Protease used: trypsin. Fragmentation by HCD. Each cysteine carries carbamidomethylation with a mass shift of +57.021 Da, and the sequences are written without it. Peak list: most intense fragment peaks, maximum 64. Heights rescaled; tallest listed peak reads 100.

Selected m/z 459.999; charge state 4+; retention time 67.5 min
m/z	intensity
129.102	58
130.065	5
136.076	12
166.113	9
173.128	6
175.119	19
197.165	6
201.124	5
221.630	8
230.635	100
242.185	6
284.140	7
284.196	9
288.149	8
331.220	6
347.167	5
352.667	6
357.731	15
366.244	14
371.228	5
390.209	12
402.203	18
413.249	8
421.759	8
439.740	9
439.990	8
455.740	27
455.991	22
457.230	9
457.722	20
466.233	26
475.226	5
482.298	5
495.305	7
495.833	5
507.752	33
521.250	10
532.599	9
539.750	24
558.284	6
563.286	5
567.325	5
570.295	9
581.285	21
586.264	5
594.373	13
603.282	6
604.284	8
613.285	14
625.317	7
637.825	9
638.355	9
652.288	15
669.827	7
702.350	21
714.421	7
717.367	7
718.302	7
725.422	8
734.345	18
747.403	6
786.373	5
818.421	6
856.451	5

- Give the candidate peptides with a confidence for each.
  1. KLKEIFM[Oxidation]QVEDERR	0.99

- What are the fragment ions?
  175.119 (y(1)) | 331.220 (y(2)) | 166.113 (y(2)++) | 230.635 (y(3)++) | 288.149 (y(4)++) | 352.667 (y(5)++) | 402.203 (y(6)++) | 466.233 (y(7)++) | 539.750 (y(8)++) | 613.285 (y(9)++) | 669.827 (y(10)++) | 734.345 (y(11)++) | 532.599 (y(12)+++) | 570.295 (y(13)+++) | 242.185 (b(2)) | 567.325 (b(9)++) | 221.630 (y(3)-H2O++) | 786.373 (y(6)-NH3) | 457.230 (y(7)-H2O++) | 457.722 (y(7)-NH3++) | 507.752 (y(8)-CH4SO++) | 581.285 (y(9)-CH4SO++) | 604.284 (y(9)-H2O++) | 637.825 (y(10)-CH4SO++) | 702.350 (y(11)-CH4SO++) | 482.298 (b(4)-NH3) | 455.740 (p-NH3++++) | 371.228 (int. LKE) | 455.991 (p-NH3++++ M+1)